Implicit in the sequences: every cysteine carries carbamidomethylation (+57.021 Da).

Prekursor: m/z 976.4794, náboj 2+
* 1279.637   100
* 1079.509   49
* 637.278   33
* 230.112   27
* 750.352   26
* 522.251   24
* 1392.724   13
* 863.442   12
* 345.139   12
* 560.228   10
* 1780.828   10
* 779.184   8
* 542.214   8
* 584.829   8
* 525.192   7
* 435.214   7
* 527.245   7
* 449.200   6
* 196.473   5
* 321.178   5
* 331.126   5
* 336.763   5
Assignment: TQDSQISITDILDSNSSK, 99%
Mods: none; Precursor error: +3.1 ppm; Explained intensity: 85%; Backbone bonds with an ion: 11 of 17; Organism: Paramecium tetraurelia; Stretches of unproven order: T1-Q2, S4-Q5, S7-I8, T9-D10, S16-K18
Explained peaks: {"321.178": "y3", "435.214": "y4", "522.251": "y5", "637.278": "y6", "750.352": "y7", "863.442": "y8", "1079.509": "y10", "1279.637": "y12", "1392.724": "y13", "230.112": "b2", "345.139": "b3", "560.228": "b5", "542.214": "b5-H2O", "331.126": "internal QDS"}

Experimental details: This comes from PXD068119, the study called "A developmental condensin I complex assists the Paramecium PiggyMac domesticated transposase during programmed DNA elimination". The biological source of the sample is Paramecium tetraurelia. The protease here was trypsin. Acquisition instrument: timsTOF Pro 2.